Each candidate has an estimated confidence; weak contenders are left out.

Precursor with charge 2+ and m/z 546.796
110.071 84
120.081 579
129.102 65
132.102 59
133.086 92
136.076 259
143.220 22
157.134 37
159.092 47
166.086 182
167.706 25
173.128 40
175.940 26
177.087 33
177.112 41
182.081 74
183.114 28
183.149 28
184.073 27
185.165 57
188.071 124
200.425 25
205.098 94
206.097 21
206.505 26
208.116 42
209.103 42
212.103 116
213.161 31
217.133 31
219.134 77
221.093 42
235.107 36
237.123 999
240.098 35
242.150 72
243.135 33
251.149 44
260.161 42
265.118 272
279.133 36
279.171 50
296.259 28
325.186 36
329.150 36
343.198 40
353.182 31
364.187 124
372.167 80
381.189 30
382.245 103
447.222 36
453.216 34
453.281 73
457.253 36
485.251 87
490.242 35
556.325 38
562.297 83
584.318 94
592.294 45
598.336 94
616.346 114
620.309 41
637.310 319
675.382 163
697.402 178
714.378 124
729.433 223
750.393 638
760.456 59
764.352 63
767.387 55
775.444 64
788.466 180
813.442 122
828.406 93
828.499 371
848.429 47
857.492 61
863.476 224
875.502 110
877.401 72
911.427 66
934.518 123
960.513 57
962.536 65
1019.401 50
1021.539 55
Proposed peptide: ASAILFREW
Est. probability: 0.99
Runners-up: none
Mods: none
Elemental formula: C52H77N13O13
Theoretical neutral mass: 1091.5764 Da
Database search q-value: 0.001
Protein's organism: Homo sapiens
Precursor neutral mass: 1091.577 Da
Residues whose order the peaks leave open: R7-E8
Labelled peaks: {"imm(F)": 120.081, "imm(W)": 159.092, "y1": 205.098, "b3-H2O": 212.103, "b4-H2O": 325.186, "b4": 343.198, "y3": 490.242, "y4": 637.310, "y5": 750.393, "y6": 863.476, "y7": 934.518, "y8": 1021.539}

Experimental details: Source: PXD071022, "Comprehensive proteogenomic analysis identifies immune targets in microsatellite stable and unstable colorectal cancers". The analysed material came from Homo sapiens. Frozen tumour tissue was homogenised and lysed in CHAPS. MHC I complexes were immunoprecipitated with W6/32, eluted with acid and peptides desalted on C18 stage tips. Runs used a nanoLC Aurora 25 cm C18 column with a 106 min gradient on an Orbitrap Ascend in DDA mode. Sample conditions: material: primary tumor tissue (colon); clinical group: colorectal adenocarcinoma; extract: HLA class I peptides (W6/32 immunoprecipitation). The peptides were analyzed without enzymatic digestion. The data come from Orbitrap Ascend.